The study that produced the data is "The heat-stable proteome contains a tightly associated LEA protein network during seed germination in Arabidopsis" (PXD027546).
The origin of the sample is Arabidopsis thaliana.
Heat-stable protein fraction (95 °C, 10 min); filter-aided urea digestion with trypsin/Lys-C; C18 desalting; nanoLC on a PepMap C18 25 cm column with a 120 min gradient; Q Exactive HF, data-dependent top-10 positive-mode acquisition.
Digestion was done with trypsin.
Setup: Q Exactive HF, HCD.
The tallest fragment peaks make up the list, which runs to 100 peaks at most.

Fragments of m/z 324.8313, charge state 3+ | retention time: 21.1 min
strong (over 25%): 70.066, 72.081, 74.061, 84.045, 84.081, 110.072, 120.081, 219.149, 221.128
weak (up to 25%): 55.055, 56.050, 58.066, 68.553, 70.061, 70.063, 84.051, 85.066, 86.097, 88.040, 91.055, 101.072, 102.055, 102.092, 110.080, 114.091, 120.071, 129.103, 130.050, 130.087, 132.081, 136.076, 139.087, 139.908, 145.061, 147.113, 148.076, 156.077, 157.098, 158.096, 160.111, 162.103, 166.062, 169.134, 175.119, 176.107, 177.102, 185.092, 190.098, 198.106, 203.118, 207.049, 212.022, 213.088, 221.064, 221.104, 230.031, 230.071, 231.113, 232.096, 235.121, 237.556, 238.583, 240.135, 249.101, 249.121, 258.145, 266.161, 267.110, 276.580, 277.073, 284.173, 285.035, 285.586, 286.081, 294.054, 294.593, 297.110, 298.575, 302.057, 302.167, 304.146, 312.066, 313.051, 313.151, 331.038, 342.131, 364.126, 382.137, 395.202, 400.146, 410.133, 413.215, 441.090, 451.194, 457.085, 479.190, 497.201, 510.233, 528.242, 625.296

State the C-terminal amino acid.
Lysine, K.

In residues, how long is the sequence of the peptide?
8 amino acid residues.

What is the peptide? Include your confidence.
1) TFVPDEHK (confidence 99%)

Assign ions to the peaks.
imm P (70.066); imm V (72.081); y1^2 (74.061); imm E-H2O (84.045); imm K-NH3 (84.081); imm D (88.040); imm E (102.055); imm H (110.072); imm F (120.081); y1-H2O (129.103); y1-NH3 (130.087); y1 (147.113); int. PD-CO (185.092); y3-H2O^2 (198.106); int. PD (213.088); a2 (221.128); b2-H2O (231.113); b2 (249.121); y2-H2O (266.161); int. EH (267.110); y2 (284.173); y5-H2O^2 (304.146); y5^2 (313.151); int. PDE (342.131); int. DEH-H2O (364.126); int. DEH (382.137); y3-H2O (395.202); y3 (413.215); int. PDEH (479.190); y4-H2O (510.233); y4 (528.242); y5 (625.296)

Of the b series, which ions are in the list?
b2.

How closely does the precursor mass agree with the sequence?
The calculated m/z comes out at 324.8310, for an error of +0.8 ppm.

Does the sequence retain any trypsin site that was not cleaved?
Zero.

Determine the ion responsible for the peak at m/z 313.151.
Peak m/z 313.151 -> y5^2: the last 5 residues (PDEHK), charge 2+.